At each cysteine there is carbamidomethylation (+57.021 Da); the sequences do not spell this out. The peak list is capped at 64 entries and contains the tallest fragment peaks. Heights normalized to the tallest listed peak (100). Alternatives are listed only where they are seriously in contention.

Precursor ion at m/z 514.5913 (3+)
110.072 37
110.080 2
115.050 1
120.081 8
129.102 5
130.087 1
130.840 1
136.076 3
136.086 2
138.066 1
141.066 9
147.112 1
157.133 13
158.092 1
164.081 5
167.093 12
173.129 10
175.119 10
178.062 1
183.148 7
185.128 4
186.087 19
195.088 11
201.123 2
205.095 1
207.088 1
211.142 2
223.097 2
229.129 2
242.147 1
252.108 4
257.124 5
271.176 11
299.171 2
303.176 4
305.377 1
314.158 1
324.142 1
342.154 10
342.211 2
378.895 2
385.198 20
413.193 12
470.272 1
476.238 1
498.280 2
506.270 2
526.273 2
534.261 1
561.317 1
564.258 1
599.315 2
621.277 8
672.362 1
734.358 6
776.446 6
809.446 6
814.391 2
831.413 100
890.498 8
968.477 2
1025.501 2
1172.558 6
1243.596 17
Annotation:
- y1, 175.119
- y3, 303.176
- y5, 564.258
- y6, 621.277
- y7, 734.358
- y8, 831.413
- y9, 968.477
- y10, 1025.501
- y11, 1172.558
- y12, 1243.596
- b2, 115.050
- b3, 186.087
- b4, 299.171
- y2-17, 229.129
- y8-17, 814.391
- a3, 158.092
- a4, 271.176
- int(AI-28), 157.133
- int(GH-28), 167.093
- int(PL-28), 183.148
- int(AI), 185.128
- int(GH), 195.088
- int(PL), 211.142
- int(FGH), 342.154
- int(AFGH), 413.193
- immonium H, 110.072
- immonium F, 120.081
Assignment: GGAIAFGHPLGCTGAR
Estimated confidence: very high
Modifications: only the fixed ones
Molecular formula: C66H104N22O19S
Share of listed intensity explained: 72%
Bond coverage: 12 of 15
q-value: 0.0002
Protein: 3-ketoacyl-CoA thiolase (BJF96_g2955, A0A2J8E927)
Residues: 365-380
Species: Verticillium dahliae

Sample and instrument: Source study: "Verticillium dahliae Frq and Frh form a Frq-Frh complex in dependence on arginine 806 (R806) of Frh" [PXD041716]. In terms of species, the sample is from Verticillium dahliae JR2. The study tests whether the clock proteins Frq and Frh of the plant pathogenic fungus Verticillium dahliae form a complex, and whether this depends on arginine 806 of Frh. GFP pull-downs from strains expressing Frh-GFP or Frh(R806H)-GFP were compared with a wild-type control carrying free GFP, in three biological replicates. Sample details: strain: JR2; material: mycelium; medium: simulated xylem medium; time: 2 days; extract: GFP pull-down eluate. Digestion was done with trypsin. Acquired on Q Exactive HF. Fragment m/z values are singly charged equivalents where a charge could be assigned, and as recorded otherwise.